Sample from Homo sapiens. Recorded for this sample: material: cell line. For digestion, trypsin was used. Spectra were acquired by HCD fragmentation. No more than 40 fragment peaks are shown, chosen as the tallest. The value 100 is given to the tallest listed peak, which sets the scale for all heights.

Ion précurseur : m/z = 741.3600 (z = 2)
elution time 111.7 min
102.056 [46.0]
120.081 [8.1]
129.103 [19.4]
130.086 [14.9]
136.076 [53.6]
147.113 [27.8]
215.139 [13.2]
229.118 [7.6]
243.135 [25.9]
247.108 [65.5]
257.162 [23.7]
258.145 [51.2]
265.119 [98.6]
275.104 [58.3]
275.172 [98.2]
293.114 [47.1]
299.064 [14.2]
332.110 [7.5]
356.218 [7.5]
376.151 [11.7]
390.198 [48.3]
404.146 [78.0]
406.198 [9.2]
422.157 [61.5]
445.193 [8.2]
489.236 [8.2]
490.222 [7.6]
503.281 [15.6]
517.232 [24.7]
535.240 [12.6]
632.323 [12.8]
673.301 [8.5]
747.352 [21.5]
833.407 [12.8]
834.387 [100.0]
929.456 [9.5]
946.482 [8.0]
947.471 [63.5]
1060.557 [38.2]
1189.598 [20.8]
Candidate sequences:
1. EYELLSDELN(+0.98)QK (90%)
PTMs: deamidation on N10; Chemical formula: C64H100N14O26; Monoisotopic mass: 1480.6933 Da; Precursor error: +8.2 ppm; Source protein: Kinesin-1 heavy chain (KIF5B, P33176); Measured neutral mass: 1480.705 Da
Annotated peaks:
* 102.056 = a(1)
* 129.103 = y(1)-H2O
* 130.086 = y(1)-NH3
* 136.076 = immonium Y
* 147.113 = y(1)
* 215.139 = internal-EL-CO
* 229.118 = internal-LN(+0.98)
* 243.135 = internal-EL
* 257.162 = y(2)-H2O
* 258.145 = y(2)-NH3
* 265.119 = a(2)
* 275.104 = b(2)-H2O
* 275.172 = y(2)
* 293.114 = b(2)
* 332.110 = internal-SDE
* 356.218 = internal-ELL
* 390.198 = y(3)
* 404.146 = b(3)-H2O
* 406.198 = internal-YEL
* 422.157 = b(3)
* 445.193 = internal-LSDE
* 503.281 = y(4)
* 517.232 = b(4)-H2O
* 535.240 = b(4)
* 632.323 = y(5)
* 747.352 = y(6)
* 834.387 = y(7)
* 929.456 = y(8)-H2O
* 947.471 = y(8)
* 1060.557 = y(9)
* 1189.598 = y(10)